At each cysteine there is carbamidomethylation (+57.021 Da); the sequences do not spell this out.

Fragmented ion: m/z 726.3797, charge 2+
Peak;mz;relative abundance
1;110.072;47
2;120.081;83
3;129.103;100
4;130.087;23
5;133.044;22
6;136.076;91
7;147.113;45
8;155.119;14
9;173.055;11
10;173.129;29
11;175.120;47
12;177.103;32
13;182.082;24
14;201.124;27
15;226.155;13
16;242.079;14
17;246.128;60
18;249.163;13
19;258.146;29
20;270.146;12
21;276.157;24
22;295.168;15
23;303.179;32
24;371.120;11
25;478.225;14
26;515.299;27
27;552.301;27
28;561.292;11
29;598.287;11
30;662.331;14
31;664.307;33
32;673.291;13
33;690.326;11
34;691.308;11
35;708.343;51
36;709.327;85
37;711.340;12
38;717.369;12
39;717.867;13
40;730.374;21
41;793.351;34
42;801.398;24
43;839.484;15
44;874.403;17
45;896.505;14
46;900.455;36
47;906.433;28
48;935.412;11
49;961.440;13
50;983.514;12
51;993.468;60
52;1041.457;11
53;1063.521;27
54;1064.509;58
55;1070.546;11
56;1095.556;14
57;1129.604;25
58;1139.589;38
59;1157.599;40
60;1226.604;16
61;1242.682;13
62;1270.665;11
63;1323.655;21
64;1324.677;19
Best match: KPMDTDLVYIEK
Estimated probability: 99%
Also possible: none found
Molecular formula: C65H106N14O21S
Intensity explained: 30%
Protein match: Protein Wnt-7a (WNT7A, O00755)
Position in protein: 262-273
Species: Homo sapiens
Residues whose order the peaks leave open: D4-V8
Annotated peaks:
147.113: y1
276.157: y2
552.301: y4
1095.556: y9
1226.604: y10
1323.655: y11
662.331: y11++
226.155: b2
900.455: b8
1063.521: b9
129.103: y1-H2O
130.087: y1-NH3
258.146: y2-H2O
717.369: p-H2O++
717.867: p-NH3++
673.291: int(PMDTDL)
136.076: immonium Y

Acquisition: Derived from Homo sapiens. The sample: material: integrin adhesion complexes from keratinocytes; time: 72 h culture; extract: DTBP-crosslinked integrin adhesion complex isolation, in-gel trypsin digestion. Digestion enzyme: trypsin. Acquired on Q Exactive HF.